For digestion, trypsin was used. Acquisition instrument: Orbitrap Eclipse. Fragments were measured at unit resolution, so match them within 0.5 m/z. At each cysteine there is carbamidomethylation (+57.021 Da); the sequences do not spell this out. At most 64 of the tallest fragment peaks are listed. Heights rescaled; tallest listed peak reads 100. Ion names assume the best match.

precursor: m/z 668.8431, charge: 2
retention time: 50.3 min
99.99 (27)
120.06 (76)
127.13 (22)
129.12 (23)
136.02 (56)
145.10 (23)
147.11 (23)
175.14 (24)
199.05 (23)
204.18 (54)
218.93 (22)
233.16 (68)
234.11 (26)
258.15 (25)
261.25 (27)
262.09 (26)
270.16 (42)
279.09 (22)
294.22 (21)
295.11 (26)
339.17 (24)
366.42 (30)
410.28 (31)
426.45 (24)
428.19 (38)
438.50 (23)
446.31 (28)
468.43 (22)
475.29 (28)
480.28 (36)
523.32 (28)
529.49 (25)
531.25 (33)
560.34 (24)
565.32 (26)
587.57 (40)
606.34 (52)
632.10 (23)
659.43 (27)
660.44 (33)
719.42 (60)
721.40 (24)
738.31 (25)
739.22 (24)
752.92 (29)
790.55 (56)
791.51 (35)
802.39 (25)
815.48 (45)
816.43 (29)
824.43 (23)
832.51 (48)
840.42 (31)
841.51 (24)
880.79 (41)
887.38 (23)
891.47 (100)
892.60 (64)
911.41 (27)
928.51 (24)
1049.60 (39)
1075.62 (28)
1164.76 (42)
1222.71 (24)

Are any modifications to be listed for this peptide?
None.

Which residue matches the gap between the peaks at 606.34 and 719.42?
The gap is 113.08, which matches leucine or isoleucine (L/I), residue mass 113.08.

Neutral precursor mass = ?
1335.672 Da. Working: subtract the proton mass 1.00728 from the m/z, then multiply by 2.

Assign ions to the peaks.
129.12 [y1-H2O], 145.10 [a2], 147.11 [y1], 204.18 [y2], 270.16 [b3-H2O], 428.19 [b5-H2O], 446.31 [b5 or y9 2+], 475.29 [y5], 606.34 [y6], 719.42 [y7], 790.55 [y8], 791.51 [y8 isotope], 891.47 [y9], 892.60 [y9 isotope], 1049.60 [y11], 1164.76 [y12]

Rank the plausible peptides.
- ATDGTTALMTAVGK (confidence 99%)